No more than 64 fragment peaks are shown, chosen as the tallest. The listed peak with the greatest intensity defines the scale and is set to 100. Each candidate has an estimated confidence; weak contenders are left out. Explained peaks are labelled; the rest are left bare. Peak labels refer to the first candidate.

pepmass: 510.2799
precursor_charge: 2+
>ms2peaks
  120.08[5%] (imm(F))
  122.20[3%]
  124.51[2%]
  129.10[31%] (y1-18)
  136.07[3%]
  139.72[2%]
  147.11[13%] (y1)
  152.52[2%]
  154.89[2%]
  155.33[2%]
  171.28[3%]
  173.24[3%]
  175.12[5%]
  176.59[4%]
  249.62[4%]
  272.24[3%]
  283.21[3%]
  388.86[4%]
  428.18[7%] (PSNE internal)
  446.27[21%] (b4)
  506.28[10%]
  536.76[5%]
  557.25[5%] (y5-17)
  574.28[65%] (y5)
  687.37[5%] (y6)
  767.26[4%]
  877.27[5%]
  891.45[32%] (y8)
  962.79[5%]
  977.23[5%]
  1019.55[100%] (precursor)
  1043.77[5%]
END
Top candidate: KGFIPSNEK - 0.99
Chemical formula: C46H74N12O14
Calculated mass: 1018.5447 Da
Precursor error: +0.5 ppm
Cleavages seen: 4 of 8
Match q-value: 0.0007
Measured neutral mass: 1018.545 Da
Stretches of unproven order: G2-F3, P5-E8

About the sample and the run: Source species: Arabidopsis thaliana. Conditions of this sample: strain: Col-0; extract: anti-YFP co-immunoprecipitate. Digestion of the proteins employed trypsin. These spectra were measured on Q Exactive. These are deconvoluted peaks, so an ion of higher charge, the precursor included, can appear at its 1+ m/z.